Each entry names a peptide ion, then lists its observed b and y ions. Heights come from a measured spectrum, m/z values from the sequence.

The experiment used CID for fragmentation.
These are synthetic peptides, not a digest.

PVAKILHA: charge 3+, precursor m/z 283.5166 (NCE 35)
90.055 8 y1
170.603 3 y3++
197.128 34 b2
198.634 16 b4++
227.114 63 y2
255.176 17 b5++
268.166 23 b3
291.192 6 y5++
311.718 1 b6++
326.711 59 y6++
340.198 56 y3
376.245 100 y7++
380.247 74 b7++
396.261 24 b4
453.282 16 y4
581.377 1 y5

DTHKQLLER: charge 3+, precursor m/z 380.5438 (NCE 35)
175.119 17 y1
209.126 8 y3++
217.082 13 b2
241.622 3 b4++
265.668 22 y4++
304.162 45 y2
305.651 13 b5++
329.698 5 y5++
354.141 30 b3
362.193 48 b6++
393.745 27 y6++
417.246 72 y3
418.735 17 b7++
462.275 100 y7++
482.236 15 b4
483.256 8 b8++
512.799 2 y8++
530.330 32 y4
610.294 5 b5
658.388 8 y5
723.378 2 b6

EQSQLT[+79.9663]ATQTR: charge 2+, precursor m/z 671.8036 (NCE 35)
258.108 11 b2
276.167 50 y2
288.659 1 y5++
345.140 3 b3
379.166 2 y6++
404.225 61 y3
435.708 2 y7++
473.199 5 b4
499.737 5 y8++
505.273 100 y4
543.253 36 y9++
576.310 37 y5
586.283 21 b5
607.282 13 y10++
757.324 78 y6
767.297 2 b6
838.334 5 b7
870.408 44 y7
939.382 1 b8
998.467 2 y8
1067.441 5 b9
1085.499 25 y9
1168.488 2 b10

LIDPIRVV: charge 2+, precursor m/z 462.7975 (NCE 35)
217.155 1 y2
227.175 34 b2
292.200 2 y5++
342.202 37 b3
349.713 12 y6++
373.256 2 y3
404.258 7 b7++
406.255 2 y7++
439.255 2 b4
486.340 1 y4
552.339 1 b5
583.393 48 y5
698.420 100 y6
708.440 2 b6
807.509 4 b7
811.504 3 y7

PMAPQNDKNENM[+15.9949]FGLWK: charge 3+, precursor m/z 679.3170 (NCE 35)
229.101 8 b2
300.138 10 b3
333.192 2 y2
503.298 2 y4
525.249 2 b5
563.253 1 b10++
577.769 1 y9++
639.292 1 b6
641.816 6 y10++
650.366 4 y5
754.319 3 b7
756.351 4 y12++
795.837 1 b14++
797.401 2 y6
820.380 3 y13++
852.379 2 b15++
868.907 100 y14++
882.414 2 b8
904.425 85 y15++
911.444 3 y7
945.419 2 b16++
969.945 21 y16++
1040.487 2 y8
1154.530 2 y9
1282.625 1 y10

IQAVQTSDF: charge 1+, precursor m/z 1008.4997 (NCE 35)
313.187 4 b3
412.255 12 b4
469.193 8 y4
540.314 27 b5
597.251 52 y5
641.362 19 b6
696.320 21 y6
728.394 18 b7
767.357 25 y7
843.421 100 b8
895.416 2 y8

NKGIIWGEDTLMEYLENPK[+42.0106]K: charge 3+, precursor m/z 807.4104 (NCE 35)
243.145 3 b2
300.167 3 b3
317.218 4 y2
329.182 2 y5++
356.711 2 b6++
385.724 3 y6++
413.251 5 b4
414.271 38 y3
467.256 7 y7++
507.256 2 b9++
526.335 13 b5
528.314 60 y4
531.777 5 y8++
557.780 3 b10++
597.297 10 y9++
614.322 12 b11++
653.839 4 y10++
657.357 71 y5
679.842 11 b12++
704.363 3 y11++
712.414 10 b6
744.364 42 b13++
761.877 9 y12++
769.436 12 b7
770.441 51 y6
826.398 25 y13++
854.909 5 y14++
882.437 25 b15++
898.478 6 b8
933.504 37 y7
946.959 77 b16++
947.948 33 y15++
1004.490 84 y16++
1013.505 6 b9
1052.506 10 b18++
1061.032 9 y17++
1062.547 24 y8
1089.543 14 y18++
1114.553 6 b10
1137.559 100 b19++
1193.587 10 y9
1227.637 10 b11
1358.677 5 b12
1487.720 4 b13
1522.746 1 y12
1651.788 1 y13

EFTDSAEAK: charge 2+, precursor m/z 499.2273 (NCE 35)
147.113 11 y1
209.618 2 y4++
218.150 93 y2
277.118 15 b2
347.193 100 y3
361.172 68 y7++
378.166 5 b3
418.230 61 y4
434.706 2 y8++
493.193 4 b4
505.262 41 y5
580.225 1 b5
620.289 80 y6
651.262 3 b6
721.336 64 y7
780.305 4 b7
851.342 5 b8
868.405 3 y8

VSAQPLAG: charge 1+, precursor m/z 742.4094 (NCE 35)
357.213 64 y4
386.203 8 b4
483.256 2 b5
485.272 6 y5
556.309 7 y6
596.340 26 b6
667.377 100 b7

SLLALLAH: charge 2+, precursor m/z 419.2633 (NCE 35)
156.077 5 y1
201.123 48 b2
227.114 7 y2
314.207 24 b3
319.205 9 y6++
340.198 20 y3
375.747 1 y7++
385.245 20 b4
453.282 27 y4
498.329 14 b5
524.319 47 y5
611.413 6 b6
637.403 100 y6
682.450 3 b7